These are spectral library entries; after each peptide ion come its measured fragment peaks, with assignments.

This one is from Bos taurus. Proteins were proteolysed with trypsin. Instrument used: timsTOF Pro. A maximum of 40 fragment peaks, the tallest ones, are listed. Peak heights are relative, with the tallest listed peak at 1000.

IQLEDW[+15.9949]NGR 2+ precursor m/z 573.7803
905.408, 1000 y7
792.325, 493 y6
663.284, 289 y5
508.236, 225 y8-H2O++
517.239, 171 y8++
1016.442, 140 y8-NH3
548.259, 138 y4
242.152, 115 b2
508.731, 115 y8-NH3++
483.950, 113
483.615, 101
1033.464, 89 y8
556.261, 87
724.919, 86
355.234, 83 b3
346.182, 49 y3
565.770, 48 precursor-NH3++ isotope
484.283, 40 b4
888.387, 39 y7-NH3
565.266, 35 precursor-NH3++
640.881, 31
564.773, 31 precursor-H2O++
500.215, 30
599.301, 28 b5
906.442, 25
775.308, 24 y6-NH3
641.374, 24
774.310, 24 y6-H2O
591.846, 20
676.905, 18
453.706, 18
499.717, 17
501.202, 17
517.766, 16
214.158, 16 a2
487.252, 16
905.367, 15
1016.403, 14
535.809, 13
208.099, 12
Confidence in the match: strong